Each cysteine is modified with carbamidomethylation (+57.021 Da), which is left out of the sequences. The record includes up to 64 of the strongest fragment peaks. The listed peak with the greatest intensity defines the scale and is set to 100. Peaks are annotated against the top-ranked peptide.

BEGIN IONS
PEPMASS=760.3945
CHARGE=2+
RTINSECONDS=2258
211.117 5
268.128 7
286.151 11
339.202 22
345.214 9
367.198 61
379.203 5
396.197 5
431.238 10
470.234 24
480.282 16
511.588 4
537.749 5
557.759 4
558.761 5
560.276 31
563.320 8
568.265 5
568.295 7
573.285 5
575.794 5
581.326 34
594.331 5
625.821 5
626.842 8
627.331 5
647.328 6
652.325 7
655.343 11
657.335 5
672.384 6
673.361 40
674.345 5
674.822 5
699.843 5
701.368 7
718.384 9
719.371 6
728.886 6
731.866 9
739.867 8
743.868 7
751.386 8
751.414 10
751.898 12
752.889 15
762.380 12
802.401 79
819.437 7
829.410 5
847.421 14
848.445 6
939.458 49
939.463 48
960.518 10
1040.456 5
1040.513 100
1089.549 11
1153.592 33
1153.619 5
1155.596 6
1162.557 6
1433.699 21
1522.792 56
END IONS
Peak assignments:
m/z 431.238: y3 +QQR
m/z 560.276: y4 +E
m/z 673.361: y5 +L
m/z 802.401: y6 +E
m/z 939.463: y7 +H
m/z 470.234: y7++
m/z 1040.513: y8 +T
m/z 1153.592: y9 +L
m/z 626.842: y10++ +V
m/z 655.343: y11++ +G
m/z 268.128: b3 +IN(-17.03)G
m/z 367.198: b4 +V
m/z 480.282: b5 +L
m/z 581.326: b6 +T
m/z 718.384: b7 +H
m/z 847.421: b8 +E
m/z 960.518: b9 +L
m/z 1089.549: b10 +E
m/z 286.151: y2-NH3
m/z 568.295: y9-H2O++
m/z 563.320: b6-H2O
m/z 701.368: b7-NH3
m/z 829.410: b8-H2O
m/z 339.202: a4
m/z 819.437: a8
m/z 751.386: precursor-H2O++
First choice: IN(-17.03)GVLTHELEQQR [75%]
Neutral mass: 1518.774 Da

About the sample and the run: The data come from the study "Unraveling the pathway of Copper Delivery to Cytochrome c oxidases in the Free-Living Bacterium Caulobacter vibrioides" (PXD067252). Organism(s): Caulobacter vibrioides NA1000. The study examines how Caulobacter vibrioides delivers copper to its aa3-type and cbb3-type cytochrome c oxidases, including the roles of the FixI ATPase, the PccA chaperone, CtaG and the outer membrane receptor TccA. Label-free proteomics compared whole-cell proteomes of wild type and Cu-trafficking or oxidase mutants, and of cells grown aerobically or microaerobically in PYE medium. Sample details: strain: NA1000; material: whole cells. The proteins underwent trypsin digestion. Mass spectrometer used: timsTOF Pro.